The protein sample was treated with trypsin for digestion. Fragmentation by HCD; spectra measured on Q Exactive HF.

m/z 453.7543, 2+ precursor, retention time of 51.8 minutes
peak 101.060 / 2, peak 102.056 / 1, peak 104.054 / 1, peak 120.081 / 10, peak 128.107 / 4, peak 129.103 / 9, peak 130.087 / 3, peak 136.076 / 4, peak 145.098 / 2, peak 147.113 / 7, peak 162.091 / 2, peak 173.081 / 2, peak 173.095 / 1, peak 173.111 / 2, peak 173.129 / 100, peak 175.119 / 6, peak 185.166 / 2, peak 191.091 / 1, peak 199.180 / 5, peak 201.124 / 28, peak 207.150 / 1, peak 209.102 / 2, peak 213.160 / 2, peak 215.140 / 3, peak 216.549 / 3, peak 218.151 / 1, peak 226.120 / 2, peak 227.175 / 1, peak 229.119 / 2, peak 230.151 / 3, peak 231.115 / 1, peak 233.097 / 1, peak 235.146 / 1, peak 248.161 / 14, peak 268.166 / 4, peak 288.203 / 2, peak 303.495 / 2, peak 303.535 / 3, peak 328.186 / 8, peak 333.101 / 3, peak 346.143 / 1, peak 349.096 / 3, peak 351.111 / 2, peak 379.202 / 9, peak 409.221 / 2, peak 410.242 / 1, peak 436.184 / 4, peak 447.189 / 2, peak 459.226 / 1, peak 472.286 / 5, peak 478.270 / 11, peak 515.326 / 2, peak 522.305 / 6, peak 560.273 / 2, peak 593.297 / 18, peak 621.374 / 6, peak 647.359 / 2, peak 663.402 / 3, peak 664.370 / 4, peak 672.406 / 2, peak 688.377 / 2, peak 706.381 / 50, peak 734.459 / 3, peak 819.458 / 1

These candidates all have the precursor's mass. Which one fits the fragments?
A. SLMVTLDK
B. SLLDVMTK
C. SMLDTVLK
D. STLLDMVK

Candidate B, SLLDVMTK.

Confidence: 0.99
What each peak is:
ion	m/z
y1	147.113
y2	248.161
y3	379.202
y4	478.270
y5	593.297
y6	706.381
b2	201.124
y1-H2O	129.103
y1-NH3	130.087
y2-H2O	230.151
y6-H2O	688.377
a2	173.129
internal-LL-CO	199.180
internal-LL	227.175
internal-LD	229.119
internal-VM	231.115
internal-MT	233.097
internal-LDV	328.186
internal-DVM	346.143
internal-DVMT	447.189
internal-LDVM	459.226
imm. M	104.054